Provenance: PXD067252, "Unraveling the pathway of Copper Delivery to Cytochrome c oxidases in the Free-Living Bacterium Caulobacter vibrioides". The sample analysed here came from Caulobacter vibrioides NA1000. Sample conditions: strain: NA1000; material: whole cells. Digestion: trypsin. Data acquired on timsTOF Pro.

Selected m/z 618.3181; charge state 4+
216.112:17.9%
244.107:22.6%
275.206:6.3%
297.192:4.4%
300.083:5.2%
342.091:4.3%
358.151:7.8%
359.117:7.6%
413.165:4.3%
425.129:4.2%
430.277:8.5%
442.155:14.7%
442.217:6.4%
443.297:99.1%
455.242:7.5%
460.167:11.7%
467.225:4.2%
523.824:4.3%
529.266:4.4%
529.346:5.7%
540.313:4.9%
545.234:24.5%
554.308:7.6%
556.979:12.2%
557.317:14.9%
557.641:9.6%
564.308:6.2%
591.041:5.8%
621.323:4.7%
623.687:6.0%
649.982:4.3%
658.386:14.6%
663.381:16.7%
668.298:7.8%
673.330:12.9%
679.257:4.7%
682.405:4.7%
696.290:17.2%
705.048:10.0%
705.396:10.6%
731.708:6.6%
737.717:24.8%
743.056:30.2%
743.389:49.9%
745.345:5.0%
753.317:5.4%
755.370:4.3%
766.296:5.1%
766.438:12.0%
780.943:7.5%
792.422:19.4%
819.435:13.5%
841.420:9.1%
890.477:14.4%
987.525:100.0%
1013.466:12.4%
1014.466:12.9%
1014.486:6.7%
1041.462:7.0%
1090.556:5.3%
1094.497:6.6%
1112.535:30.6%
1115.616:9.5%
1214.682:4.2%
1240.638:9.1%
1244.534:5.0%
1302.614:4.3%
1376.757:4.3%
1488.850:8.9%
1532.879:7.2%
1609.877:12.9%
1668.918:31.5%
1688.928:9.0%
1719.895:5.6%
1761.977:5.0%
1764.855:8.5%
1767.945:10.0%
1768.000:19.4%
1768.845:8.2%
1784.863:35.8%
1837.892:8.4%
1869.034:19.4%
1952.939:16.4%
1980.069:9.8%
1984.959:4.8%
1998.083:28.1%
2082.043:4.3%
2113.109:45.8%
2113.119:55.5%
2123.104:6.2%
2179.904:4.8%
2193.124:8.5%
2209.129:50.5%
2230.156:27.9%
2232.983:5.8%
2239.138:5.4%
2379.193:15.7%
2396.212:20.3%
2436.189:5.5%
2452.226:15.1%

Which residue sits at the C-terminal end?
The residue is lysine (K).

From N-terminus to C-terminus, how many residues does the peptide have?
The peptide has 22 residues.

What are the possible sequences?
1) GWNDETVHGFLVKPANFDPAKK (0.99)

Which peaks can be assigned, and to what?
216.112 a2; 244.107 b2; 275.206 y2; 297.192 internal KPA; 358.151 b3; 359.117 internal NDE; 443.297 y4; 455.242 internal HGFL; 460.167 internal NDET; 467.225 internal ETVH; 540.313 y5-H2O; 545.234 internal PANFD; 556.979 y15 3+; 557.317 y15 3+ isotope; 623.687 y17 3+; 705.048 y19 3+; 705.396 y6; 743.056 y20 3+; 743.389 y20 3+ isotope; 766.438 y14 2+; 819.435 y7; 890.477 y8; 987.525 y9; 1014.486 b18 2+; 1115.616 y10; 1214.682 y11; 1668.918 y15; 1768.000 y16; 1869.034 y17; 1980.069 y18-H2O; 1998.083 y18; 2113.109 y19; 2209.129 y20-H2O; 2396.212 y21-NH3

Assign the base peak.
Ion: y9. m/z: 987.525. Corresponds to the last 9 residues (PANFDPAKK), charge 1+.

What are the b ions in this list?
b2, b3 and b18.

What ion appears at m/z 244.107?
The peak at m/z 244.107 is b2: the first 2 residues (GW), charge 1+.